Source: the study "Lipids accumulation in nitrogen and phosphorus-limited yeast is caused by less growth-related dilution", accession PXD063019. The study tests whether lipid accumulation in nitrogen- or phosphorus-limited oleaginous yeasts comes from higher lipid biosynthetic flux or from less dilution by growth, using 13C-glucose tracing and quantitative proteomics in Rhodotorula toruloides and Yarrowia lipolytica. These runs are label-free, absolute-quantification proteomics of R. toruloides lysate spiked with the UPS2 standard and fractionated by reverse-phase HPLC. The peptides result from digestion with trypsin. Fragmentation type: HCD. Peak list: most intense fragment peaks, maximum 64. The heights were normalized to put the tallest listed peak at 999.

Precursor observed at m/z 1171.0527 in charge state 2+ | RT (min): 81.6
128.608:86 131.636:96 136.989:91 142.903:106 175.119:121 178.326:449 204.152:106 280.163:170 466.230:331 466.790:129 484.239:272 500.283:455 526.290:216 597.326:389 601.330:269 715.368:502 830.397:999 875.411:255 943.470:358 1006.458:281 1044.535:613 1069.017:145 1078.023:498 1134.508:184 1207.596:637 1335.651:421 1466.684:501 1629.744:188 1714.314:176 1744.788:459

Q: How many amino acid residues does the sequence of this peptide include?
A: Peptide length = 20 residues.

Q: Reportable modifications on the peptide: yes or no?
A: No modification to report.

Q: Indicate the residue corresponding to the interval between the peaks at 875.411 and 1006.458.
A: A residue mass of 131.040, that of methionine (M), matches the observed gap of 131.047.

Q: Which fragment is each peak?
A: 175.119 (y1) | 500.283 (y4) | 601.330 (y5) | 715.368 (y6) | 830.397 (y7) | 943.470 (y8) | 1044.535 (y9) | 1207.596 (y10) | 1335.651 (y11) | 1466.684 (y12) | 1629.744 (y13) | 1744.788 (y14) | 1078.023 (y18²⁺) | 484.239 (b5) | 597.326 (b6) | 875.411 (b8) | 1006.458 (b9) | 1134.508 (b10) | 1069.017 (y18-H2O²⁺) | 466.230 (b5-H2O) | 526.290 (PSLID internal)

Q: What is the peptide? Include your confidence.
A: ADPSLIDYMQYTIDNTPVER, probability 0.99